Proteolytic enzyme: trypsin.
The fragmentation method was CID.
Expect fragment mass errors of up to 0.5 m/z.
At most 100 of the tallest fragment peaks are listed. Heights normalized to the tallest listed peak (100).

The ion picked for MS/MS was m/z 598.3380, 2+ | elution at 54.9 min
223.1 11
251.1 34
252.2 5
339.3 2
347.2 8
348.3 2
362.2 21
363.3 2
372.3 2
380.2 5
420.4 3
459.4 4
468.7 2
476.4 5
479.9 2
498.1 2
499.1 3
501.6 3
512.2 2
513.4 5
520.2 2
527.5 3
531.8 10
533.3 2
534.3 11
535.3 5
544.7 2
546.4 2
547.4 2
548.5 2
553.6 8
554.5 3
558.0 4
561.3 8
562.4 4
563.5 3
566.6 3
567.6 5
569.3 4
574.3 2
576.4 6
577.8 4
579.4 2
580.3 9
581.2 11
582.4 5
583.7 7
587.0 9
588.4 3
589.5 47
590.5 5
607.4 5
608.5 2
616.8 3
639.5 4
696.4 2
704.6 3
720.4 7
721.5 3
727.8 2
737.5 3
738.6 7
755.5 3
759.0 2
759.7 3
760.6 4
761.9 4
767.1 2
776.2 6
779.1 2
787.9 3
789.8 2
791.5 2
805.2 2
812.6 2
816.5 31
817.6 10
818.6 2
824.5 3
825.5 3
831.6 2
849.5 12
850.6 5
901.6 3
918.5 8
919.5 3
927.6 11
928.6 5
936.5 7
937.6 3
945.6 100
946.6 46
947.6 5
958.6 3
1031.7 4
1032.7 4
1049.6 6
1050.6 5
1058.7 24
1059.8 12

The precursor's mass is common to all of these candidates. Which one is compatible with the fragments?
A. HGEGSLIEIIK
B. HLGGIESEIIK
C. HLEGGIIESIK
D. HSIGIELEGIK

Candidate C: HLEGGIIESIK.

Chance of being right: 99%
What each peak is:
a2: 223.1
b2: 251.1
y3: 347.2
b3-H2O: 362.2
b3-H2O iso1: 363.3
b6: 607.4
b6 iso1: 608.5
b7: 720.4
b7 iso1: 721.5
y8: 816.5
y8 iso1: 817.6
b8: 849.5
b8 iso1: 850.6
b9-H2O: 918.5
b9-H2O iso1: 919.5
y9-H2O: 927.6
b9: 936.5
b9 iso1: 937.6
y9: 945.6
y9 iso1: 946.6
b10-H2O: 1031.7
b10: 1049.6
b10 iso1: 1050.6
y10: 1058.7
y10 iso1: 1059.8